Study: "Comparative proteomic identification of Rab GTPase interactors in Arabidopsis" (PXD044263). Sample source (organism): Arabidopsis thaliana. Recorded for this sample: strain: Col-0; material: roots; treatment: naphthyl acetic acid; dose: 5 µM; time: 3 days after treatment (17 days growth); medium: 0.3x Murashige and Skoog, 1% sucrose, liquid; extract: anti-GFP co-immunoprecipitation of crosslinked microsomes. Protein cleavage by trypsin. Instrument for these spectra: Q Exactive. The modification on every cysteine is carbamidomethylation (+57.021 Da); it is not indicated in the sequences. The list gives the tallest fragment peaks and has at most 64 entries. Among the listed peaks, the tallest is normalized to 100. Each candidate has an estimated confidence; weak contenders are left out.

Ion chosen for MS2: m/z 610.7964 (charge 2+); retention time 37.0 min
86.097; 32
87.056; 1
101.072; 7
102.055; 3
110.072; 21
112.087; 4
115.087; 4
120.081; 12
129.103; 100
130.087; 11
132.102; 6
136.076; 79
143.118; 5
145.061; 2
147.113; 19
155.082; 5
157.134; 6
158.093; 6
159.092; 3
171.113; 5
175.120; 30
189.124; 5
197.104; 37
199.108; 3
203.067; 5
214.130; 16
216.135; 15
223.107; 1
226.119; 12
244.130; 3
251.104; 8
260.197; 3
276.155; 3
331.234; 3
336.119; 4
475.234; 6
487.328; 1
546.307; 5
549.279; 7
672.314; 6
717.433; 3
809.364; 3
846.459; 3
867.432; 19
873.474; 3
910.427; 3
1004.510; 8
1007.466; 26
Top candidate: GRPTMEWSTR - 90%
Modifications: none; Molecular formula: C51H81N17O16S; Share of listed intensity explained: 25%; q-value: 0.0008; Precursor neutral mass: 1219.578 Da
Interpreted peaks:
86.097; 32 <?>
87.056; 1 <?>
101.072; 7 <?>
102.055; 3 <immonium E>
110.072; 21 <?>
112.087; 4 <immonium R-NH3>
115.087; 4 <?>
120.081; 12 <?>
129.103; 100 <?>
130.087; 11 <?>
132.102; 6 <?>
136.076; 79 <?>
143.118; 5 <?>
145.061; 2 <?>
147.113; 19 <?>
155.082; 5 <?>
157.134; 6 <?>
158.093; 6 <y1-NH3>
159.092; 3 <immonium W>
171.113; 5 <?>
175.120; 30 <y1>
189.124; 5 <?>
197.104; 37 <b2-NH3>
199.108; 3 <?>
203.067; 5 <?>
214.130; 16 <b2>
216.135; 15 <?>
223.107; 1 <?>
226.119; 12 <?>
244.130; 3 <?>
251.104; 8 <?>
260.197; 3 <?>
276.155; 3 <?>
331.234; 3 <?>
336.119; 4 <?>
475.234; 6 <?>
487.328; 1 <?>
546.307; 5 <?>
549.279; 7 <y4>
672.314; 6 <b6>
717.433; 3 <?>
809.364; 3 <y6>
846.459; 3 <?>
867.432; 19 <?>
873.474; 3 <?>
910.427; 3 <?>
1004.510; 8 <?>
1007.466; 26 <y8>